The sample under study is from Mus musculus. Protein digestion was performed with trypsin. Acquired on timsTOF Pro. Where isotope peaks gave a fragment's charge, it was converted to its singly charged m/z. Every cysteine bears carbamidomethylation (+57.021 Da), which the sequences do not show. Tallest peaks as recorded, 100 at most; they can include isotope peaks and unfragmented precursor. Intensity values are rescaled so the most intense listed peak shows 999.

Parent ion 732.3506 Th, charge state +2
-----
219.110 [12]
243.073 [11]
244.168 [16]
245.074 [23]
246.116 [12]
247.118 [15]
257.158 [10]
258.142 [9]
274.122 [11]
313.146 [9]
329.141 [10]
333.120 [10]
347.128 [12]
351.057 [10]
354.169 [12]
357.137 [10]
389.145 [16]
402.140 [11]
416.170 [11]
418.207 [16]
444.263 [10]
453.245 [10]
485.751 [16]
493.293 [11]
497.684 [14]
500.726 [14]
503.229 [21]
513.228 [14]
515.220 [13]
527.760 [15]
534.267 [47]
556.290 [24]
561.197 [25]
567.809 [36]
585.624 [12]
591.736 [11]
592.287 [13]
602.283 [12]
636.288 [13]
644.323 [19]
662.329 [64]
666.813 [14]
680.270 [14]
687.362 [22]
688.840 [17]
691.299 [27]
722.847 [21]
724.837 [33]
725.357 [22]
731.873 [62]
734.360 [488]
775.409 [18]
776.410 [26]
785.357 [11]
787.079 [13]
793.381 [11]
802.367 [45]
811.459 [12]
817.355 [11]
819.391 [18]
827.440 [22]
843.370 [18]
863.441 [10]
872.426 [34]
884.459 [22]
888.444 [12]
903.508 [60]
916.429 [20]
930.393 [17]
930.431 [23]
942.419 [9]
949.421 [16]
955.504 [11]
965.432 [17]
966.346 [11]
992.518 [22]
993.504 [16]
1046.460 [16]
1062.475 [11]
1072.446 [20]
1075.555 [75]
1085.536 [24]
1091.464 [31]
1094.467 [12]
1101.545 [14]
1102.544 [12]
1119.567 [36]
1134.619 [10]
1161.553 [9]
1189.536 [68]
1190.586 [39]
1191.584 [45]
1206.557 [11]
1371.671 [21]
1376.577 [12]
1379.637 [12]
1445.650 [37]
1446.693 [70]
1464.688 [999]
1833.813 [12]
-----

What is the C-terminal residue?
The residue is lysine (K).

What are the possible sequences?
SWDGDKLQCVQK
Assignment confidence: 0.99

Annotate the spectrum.
257.16: y2-H2O; 258.14: y2-NH3; 274.12: b2; 389.15: b3; 534.27: y4; 561.20: b5; 662.33: y5; 688.84: y11^2; 775.41: y6; 785.36: b7-NH3; 802.37: b7; 903.51: y7; 930.43: b8; 1072.45: b9-H2O; 1075.56: y9; 1189.54: b10; 1190.59: y10; 1191.58: y10 isotope

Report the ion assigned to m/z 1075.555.
The m/z 1075.555 peak is y9, meaning the last 9 residues (GDKLQCVQK), charge 1+.

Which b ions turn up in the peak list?
b2, b3, b5, b7, b8 and b10.

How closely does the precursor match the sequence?
theoretical_mz=732.3510; error=-0.6 ppm.